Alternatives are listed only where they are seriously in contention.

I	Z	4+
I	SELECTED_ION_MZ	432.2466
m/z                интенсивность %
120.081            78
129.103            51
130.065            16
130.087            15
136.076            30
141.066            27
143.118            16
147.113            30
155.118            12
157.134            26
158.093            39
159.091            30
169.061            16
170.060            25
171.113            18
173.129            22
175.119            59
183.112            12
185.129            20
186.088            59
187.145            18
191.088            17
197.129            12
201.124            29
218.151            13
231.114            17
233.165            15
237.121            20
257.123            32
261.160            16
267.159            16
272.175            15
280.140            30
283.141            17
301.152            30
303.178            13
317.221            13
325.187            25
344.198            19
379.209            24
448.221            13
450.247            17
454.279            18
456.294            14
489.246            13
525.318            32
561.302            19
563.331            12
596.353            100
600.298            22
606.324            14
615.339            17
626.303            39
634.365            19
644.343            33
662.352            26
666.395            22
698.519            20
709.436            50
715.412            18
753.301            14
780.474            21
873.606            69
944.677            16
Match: GDKFLTVANALAAHVAK (confidence 99%)
PTMs: none; Theoretical neutral mass: 1724.9574 Da; Error: -0.0 ppm; Explained intensity: 41%; Cleavages seen: 12 of 16; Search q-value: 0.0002; Organism: Streptomyces rimosus; Neutral mass: 1724.957 Da; Order taken from the database: G1-K3, V7-N9
Ion assignments: 596.35 = y6 | 120.08 = imm F | 129.10 = y1-H2O | 709.44 = y7 | 644.34 = b6-H2O | 257.12 = int. ANA | 525.32 = y5 | 301.15 = b3 | 280.14 = int. AAH | 147.11 = y1 | 201.12 = y2-NH3 | 662.35 = b6 | 379.21 = int. AAHV | 780.47 = y8 | 561.30 = b5 | 454.28 = y4 | 283.14 = b3-H2O | 130.09 = y1-NH3 | 448.22 = b4 | 317.22 = y3 | 218.15 = y2

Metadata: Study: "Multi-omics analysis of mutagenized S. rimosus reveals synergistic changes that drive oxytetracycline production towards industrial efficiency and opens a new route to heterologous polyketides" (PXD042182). Taxonomy: Streptomyces rimosus subsp. rimosus. Sample details: material: cells. Digestion of the proteins employed trypsin. Spectra were acquired on Q Exactive HF. Fragment peaks have been charge-reduced to 1+ wherever their charge could be determined.